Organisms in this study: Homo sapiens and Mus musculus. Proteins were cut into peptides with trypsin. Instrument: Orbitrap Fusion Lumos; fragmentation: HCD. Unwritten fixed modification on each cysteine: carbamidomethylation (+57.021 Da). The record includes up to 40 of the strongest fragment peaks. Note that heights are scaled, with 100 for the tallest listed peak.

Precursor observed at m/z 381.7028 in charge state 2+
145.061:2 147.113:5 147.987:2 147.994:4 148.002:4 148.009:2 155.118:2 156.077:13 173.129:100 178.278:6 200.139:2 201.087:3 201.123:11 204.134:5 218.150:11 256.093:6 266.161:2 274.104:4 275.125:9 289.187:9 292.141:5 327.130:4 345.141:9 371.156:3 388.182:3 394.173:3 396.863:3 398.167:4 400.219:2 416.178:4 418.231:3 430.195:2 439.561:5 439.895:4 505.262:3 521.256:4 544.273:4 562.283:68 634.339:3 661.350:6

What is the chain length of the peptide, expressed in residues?
It contains 8 residues.

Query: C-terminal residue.
It is lysine (K).

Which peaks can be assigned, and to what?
{"y1+": 147.113, "y2+": 218.150, "y3+": 289.187, "y4+": 418.231, "y5+": 505.262, "y6+": 562.283, "y7+": 661.350, "b2+": 201.123, "y2-H2O+": 200.139, "y4-H2O+": 400.219, "y6-H2O+": 544.273, "a2+": 173.129, "int GS": 145.061, "int EA": 201.087, "int GSE-H2O": 256.093, "int GSE": 274.104, "int GSEA": 345.141}

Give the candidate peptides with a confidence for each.
TVGSEAAK
Reliability: very high, 99%

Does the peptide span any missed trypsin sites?
None present.

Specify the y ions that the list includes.
y1, y2, y3, y4, y5, y6 and y7.